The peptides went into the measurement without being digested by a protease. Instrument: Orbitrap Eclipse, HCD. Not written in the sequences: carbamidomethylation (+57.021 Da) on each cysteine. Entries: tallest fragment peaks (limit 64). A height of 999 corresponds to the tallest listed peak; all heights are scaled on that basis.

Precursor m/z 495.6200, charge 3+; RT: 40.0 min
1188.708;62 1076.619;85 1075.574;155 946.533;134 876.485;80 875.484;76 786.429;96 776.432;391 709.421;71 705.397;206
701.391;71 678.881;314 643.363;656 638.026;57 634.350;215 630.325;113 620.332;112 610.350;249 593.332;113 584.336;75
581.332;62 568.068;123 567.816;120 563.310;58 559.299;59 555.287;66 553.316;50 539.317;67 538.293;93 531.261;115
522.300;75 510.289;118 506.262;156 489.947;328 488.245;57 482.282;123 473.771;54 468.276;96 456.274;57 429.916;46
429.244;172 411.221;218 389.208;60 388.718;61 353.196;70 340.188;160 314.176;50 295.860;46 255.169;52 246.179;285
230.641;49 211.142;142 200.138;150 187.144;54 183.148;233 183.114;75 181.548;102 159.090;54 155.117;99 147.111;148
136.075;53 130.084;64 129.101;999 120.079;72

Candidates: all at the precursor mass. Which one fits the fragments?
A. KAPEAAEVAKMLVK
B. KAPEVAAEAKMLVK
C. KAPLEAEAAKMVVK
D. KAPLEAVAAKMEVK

Select D (KAPLEAVAAKMEVK). b and y ions matched to peaks: 6 for A, 6 for B, 12 for C and 19 for D.

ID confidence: confident, 99%
Marked peaks:
m/z 129.101: y1-H2O
m/z 130.084: y1-NH3
m/z 147.111: y1
m/z 183.114: b2-NH3
m/z 183.148: int. PL-CO
m/z 200.138: b2
m/z 211.142: int. PL
m/z 246.179: y2
m/z 353.196: y6^2
m/z 388.718: y7^2
m/z 411.221: int. APLE
m/z 429.244: y8-H2O^2
m/z 473.771: y9^2
m/z 488.245: y4-H2O
m/z 489.947: precursor-NH3^3
m/z 506.262: y4
m/z 510.289: int. PLEAV
m/z 538.293: y10^2
m/z 539.317: b5
m/z 593.332: b6-NH3
m/z 610.350: b6
m/z 620.332: b12^2
m/z 634.350: y5
m/z 643.363: y12^2
m/z 678.881: y13^2
m/z 705.397: y6
m/z 709.421: b7
m/z 776.432: y7
m/z 875.484: y8
m/z 876.485: y8 isotope
m/z 946.533: y9
m/z 1075.574: y10